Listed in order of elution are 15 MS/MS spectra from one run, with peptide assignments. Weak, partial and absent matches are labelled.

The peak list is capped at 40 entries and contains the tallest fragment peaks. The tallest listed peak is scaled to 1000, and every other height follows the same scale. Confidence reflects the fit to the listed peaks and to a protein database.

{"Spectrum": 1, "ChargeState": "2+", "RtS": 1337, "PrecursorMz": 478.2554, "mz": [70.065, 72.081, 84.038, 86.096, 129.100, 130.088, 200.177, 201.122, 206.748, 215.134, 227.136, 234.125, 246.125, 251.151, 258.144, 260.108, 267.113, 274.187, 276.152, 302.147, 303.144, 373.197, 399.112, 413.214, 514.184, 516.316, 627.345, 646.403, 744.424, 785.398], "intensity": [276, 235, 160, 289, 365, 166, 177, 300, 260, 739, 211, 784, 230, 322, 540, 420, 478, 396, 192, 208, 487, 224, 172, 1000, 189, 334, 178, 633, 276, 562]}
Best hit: VC[Carbamidomethyl]LIGHEK
Match confidence: 0.90
Ion assignments: immonium V 72.081, immonium L/I 86.096, y1-NH3 130.088, y2-H2O 258.144, b2 260.108, y2 276.152, b3 373.197, y3 413.214

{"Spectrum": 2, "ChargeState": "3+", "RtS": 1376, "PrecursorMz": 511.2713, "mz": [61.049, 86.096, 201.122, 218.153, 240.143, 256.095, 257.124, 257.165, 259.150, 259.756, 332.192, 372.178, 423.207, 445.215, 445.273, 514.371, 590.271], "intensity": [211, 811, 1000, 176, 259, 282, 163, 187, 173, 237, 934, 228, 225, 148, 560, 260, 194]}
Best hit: LSIGEGQQHHLGGAK
Match confidence: 0.65
Ion assignments: immonium L/I 86.096, b2 201.122, y2 218.153, internal QQ 257.124, y4 332.192, y5 445.273

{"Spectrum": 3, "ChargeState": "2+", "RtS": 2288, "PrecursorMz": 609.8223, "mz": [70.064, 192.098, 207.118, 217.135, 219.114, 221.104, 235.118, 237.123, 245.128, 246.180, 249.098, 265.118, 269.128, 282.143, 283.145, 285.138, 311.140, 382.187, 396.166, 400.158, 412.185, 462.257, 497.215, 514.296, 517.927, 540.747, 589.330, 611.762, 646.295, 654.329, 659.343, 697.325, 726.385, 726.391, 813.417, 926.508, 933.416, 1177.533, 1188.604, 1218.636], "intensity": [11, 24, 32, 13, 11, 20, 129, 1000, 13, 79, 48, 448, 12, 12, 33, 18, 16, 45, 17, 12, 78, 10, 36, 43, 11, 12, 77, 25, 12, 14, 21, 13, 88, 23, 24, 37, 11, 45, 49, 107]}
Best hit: PTTNMVITDVK
Match confidence: 0.40
Ion assignments: immonium P 70.064, y2 246.180, b3-H2O 282.143, y4 462.257, precursor 1218.636

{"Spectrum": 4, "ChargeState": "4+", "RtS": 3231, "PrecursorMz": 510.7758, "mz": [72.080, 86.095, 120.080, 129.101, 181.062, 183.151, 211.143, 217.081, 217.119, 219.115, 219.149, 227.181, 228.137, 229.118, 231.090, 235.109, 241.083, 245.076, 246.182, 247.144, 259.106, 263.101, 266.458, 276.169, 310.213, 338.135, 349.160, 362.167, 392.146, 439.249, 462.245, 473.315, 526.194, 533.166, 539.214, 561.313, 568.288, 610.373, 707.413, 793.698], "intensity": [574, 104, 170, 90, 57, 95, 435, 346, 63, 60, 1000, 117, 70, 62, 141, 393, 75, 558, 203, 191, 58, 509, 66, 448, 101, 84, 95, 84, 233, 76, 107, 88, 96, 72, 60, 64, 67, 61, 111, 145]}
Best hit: VFDEFKPLVEEPHNLVK
Match confidence: 0.60
Ion assignments: immonium V 72.080, immonium L/I 86.095, immonium F 120.080, y1-H2O 129.101, a2 219.149, y2 246.182, b2 247.144, internal PLV 310.213, internal PHN 349.160, b3 362.167, internal FDE 392.146, internal PHNL 462.245, y4 473.315, internal FDEF 539.214, internal PHNLV 561.313, y5 610.373, y6 707.413

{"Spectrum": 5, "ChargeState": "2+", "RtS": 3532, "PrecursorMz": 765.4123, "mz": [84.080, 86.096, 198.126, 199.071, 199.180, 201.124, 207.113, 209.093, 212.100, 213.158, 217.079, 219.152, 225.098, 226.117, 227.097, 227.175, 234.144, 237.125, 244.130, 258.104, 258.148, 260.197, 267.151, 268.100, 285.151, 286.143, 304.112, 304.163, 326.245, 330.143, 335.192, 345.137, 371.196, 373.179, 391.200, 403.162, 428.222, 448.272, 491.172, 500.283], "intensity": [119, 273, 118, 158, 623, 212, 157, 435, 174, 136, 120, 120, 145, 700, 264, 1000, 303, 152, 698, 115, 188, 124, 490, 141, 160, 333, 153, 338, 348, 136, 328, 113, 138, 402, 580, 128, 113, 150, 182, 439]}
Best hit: DKFFSAVSTVLTSK
Match confidence: 0.50
Ion assignments: immonium K-NH3 84.080, immonium L/I 86.096, b2-H2O 226.117, y2 234.144, b2 244.130, y3 335.192, b3 391.200, y4 448.272

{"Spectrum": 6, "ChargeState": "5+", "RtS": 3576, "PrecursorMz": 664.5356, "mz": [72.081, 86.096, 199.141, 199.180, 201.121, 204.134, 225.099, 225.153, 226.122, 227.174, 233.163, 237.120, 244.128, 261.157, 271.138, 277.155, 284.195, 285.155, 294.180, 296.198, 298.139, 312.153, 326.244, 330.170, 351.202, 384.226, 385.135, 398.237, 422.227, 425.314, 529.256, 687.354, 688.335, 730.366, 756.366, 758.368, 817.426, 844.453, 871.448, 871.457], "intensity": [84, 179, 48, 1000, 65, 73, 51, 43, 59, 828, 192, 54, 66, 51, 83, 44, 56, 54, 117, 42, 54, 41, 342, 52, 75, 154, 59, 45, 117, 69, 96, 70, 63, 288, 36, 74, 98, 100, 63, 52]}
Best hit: FLSHC[Carbamidomethyl]LLVTLAC[Carbamidomethyl]HHPAEFTPAVHASLDKF
Match confidence: 0.60
Ion assignments: immonium V 72.081, immonium L/I 86.096, a2 233.163, b2 261.157, y2-NH3 277.155, y2 294.180, a6 730.366, b6 758.368, y7 817.426, b7 871.448

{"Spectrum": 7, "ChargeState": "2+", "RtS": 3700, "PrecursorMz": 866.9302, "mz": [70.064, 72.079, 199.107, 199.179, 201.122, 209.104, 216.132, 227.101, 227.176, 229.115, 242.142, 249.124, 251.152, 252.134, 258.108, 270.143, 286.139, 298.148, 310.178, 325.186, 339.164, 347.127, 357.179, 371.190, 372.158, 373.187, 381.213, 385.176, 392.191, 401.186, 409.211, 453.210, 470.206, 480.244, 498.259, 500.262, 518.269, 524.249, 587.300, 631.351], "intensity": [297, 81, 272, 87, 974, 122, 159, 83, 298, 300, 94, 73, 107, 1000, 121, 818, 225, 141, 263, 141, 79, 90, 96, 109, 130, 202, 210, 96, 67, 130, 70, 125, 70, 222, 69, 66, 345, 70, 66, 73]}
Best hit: DLPTAMSALSDLHAYK
Match confidence: 0.85
Ion assignments: immonium P 70.064, a2 201.122, b2 229.115, internal PTA-H2O 252.134, internal PTA 270.143, y2 310.178, y3 381.213, internal PTAM 401.186, b4-H2O 409.211, internal SDLH 453.210, b5-H2O 480.244, b5 498.259, y9-H2O 2+ 500.262, y4 518.269, y5 631.351

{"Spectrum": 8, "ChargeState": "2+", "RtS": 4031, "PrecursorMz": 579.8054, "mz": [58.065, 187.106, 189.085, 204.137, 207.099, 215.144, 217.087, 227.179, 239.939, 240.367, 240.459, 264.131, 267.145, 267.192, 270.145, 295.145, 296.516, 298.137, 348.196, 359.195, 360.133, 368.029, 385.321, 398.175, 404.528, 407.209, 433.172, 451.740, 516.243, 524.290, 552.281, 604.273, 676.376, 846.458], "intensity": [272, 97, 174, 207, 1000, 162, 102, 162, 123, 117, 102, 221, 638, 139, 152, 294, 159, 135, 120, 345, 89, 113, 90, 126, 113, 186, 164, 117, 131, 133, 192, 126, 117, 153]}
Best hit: FFSAVSTVLTS
Match confidence: 0.65
Ion assignments: y2-H2O 189.085, y2 207.099, a2 267.145, b2 295.145, internal AVST 359.195, a5 524.290, b5 552.281, y9-H2O 846.458

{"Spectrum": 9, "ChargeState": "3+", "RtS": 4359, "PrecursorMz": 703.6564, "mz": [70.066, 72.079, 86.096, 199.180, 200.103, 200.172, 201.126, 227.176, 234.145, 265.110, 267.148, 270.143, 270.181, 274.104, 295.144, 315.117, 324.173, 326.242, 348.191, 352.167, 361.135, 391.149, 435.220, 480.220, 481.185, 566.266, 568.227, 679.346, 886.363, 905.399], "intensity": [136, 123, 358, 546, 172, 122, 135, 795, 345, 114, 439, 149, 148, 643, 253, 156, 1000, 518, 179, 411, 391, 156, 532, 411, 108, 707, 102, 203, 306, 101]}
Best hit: [Carbamidomethyl]-FFQSFGDLSSADAIMSNSK
Match confidence: 0.40
Ion assignments: immonium L/I 86.096, internal LS 201.126, y2 234.145, internal SAD 274.104, a2 324.173, y3 348.191, b2 352.167, internal SSAD 361.135, y4 435.220, b3 480.220, y5 566.266, y6 679.346, b7 886.363

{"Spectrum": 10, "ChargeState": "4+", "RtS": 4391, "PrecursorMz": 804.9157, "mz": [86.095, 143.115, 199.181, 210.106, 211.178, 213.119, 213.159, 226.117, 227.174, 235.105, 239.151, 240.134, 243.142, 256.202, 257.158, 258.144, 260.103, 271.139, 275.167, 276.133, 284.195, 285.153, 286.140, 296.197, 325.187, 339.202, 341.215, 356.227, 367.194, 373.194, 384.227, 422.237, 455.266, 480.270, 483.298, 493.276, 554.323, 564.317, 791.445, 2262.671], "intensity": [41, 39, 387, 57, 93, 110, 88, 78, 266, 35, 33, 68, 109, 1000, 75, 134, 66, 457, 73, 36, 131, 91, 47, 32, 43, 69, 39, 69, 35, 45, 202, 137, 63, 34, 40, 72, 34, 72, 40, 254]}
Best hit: [Carbamidomethyl]-LLGNVLVC[Carbamidomethyl]VLAHHFGHDFNPQVQAAFQK
Match confidence: 0.25
Ion assignments: immonium L/I 86.095, a1 143.115, a2 256.202, y2-H2O 257.158, y2-NH3 258.144, internal GNV 271.139, y2 275.167, b2 284.195, internal LGN 285.153, internal PQV 325.187, b3 341.215, y3 422.237, b4 455.266, y4 493.276, b5 554.323, y5 564.317, y7 791.445

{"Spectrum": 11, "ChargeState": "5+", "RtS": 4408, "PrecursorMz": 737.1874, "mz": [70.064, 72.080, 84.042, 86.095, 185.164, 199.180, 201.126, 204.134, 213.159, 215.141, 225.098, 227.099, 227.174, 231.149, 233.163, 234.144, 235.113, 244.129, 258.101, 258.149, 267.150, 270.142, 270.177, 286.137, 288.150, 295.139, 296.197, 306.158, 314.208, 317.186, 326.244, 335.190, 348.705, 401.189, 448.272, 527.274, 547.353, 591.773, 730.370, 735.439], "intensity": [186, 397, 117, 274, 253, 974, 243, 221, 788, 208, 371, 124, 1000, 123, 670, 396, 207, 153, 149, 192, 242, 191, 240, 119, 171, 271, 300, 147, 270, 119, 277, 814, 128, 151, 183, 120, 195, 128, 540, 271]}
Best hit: LVTLAC[Carbamidomethyl]HHPAEFTPAVHASLDKFFSAVSTVLTSK
Match confidence: 0.60
Ion assignments: immonium P 70.064, immonium V 72.080, immonium L/I 86.095, a2 185.164, b2 213.159, y2 234.144, internal TPA 270.142, b3-H2O 296.197, internal HPA 306.158, b3 314.208, y3-H2O 317.186, y3 335.190, y4 448.272, y5 547.353, b13-H2O 2+ 730.370

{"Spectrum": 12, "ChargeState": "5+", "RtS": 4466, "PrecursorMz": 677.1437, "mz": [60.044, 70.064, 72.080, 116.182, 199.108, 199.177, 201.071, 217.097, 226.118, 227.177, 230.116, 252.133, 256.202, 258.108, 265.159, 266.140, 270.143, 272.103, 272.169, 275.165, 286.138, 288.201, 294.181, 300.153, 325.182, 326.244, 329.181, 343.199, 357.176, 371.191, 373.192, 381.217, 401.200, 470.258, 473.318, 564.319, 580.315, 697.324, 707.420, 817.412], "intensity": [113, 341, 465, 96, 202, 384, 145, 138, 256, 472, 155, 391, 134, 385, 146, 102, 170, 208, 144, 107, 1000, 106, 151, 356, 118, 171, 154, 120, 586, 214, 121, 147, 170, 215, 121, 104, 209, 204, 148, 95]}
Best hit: VADALTQAVAHMDDLPTAMSALSDLHAYK[Carbamidomethyl]LR
Match confidence: 0.40
Ion assignments: immonium S 60.044, immonium P 70.064, immonium V 72.080, internal PTA-H2O 252.133, internal ADA 258.108, internal PTA 270.143, b3 286.138, y2 288.201, internal DAL 300.153, a4 329.181, internal LTQ 343.199, b4 357.176, internal ADAL 371.191, internal DALT 401.200, b5 470.258, y3 473.318, y9 2+ 580.315, y5 707.420

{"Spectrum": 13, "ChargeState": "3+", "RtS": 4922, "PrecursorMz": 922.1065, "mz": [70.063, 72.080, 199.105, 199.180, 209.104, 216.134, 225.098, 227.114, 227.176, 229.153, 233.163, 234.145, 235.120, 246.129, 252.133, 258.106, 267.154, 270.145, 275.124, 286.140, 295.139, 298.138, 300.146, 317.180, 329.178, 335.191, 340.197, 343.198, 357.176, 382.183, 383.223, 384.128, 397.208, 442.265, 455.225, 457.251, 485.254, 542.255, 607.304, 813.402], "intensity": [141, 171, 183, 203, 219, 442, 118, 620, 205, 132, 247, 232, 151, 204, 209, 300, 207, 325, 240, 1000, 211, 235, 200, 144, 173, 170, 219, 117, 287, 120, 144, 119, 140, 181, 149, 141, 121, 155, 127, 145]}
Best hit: VADALTQAVAHMDDLPTAMSALSDLHA
Match confidence: 0.90
Ion assignments: immonium P 70.063, immonium V 72.080, y2-H2O 209.104, y2 227.114, internal PTA-H2O 252.133, internal ADA 258.106, internal PTA 270.145, b3 286.140, y3 340.197, internal LTQ 343.198, b4 357.176, y4 455.225, y5 542.255, y12 2+ 607.304, y8 813.402

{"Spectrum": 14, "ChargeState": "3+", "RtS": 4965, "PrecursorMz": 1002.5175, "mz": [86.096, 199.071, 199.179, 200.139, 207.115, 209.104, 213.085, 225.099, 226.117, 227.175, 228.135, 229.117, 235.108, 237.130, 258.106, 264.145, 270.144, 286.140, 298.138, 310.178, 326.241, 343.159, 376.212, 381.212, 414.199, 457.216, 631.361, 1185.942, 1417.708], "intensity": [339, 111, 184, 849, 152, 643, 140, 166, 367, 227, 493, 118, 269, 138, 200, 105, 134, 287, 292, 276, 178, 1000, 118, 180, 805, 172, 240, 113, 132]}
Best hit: [Carbamidomethyl]-VADALTTAVAHLDDLPGALSALSDLHAYK
Match confidence: 0.35
Ion assignments: immonium L/I 86.096, a2 200.139, internal AY-CO 207.115, internal AH 209.104, internal PGA 226.117, b2 228.135, internal LD 229.117, internal AY 235.108, y2 310.178, b3 343.159, y3 381.212, b4 414.199, y5 631.361

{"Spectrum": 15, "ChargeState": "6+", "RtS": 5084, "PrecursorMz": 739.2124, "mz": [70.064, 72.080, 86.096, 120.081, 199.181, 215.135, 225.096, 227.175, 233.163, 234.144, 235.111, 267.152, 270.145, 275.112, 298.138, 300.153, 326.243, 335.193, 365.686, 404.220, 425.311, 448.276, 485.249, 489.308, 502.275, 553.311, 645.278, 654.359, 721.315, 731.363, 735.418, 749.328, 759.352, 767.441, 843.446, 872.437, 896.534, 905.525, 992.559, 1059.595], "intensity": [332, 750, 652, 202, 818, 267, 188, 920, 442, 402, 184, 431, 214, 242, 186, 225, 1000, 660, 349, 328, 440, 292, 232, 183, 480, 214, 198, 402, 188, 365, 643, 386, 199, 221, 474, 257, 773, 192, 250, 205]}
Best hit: FLSHC[Trioxidation]LLVTLAC[Carbamidomethyl]HHPAEFTPAVHASLDKFFSAVSTVLTSK
Match confidence: 0.40
Ion assignments: immonium P 70.064, immonium V 72.080, immonium L/I 86.096, immonium F 120.081, a2 233.163, y2 234.144, internal TPA 270.145, internal PAE 298.138, internal LLV 326.243, y3 335.193, y4 448.276, b4 485.249, y7 735.418, b6 749.328, y9 905.525, y10 992.559

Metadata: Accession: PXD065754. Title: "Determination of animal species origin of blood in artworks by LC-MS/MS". Conditions of this sample: extract: tryptic peptide digest. The sample was digested using trypsin. Run on timsTOF HT.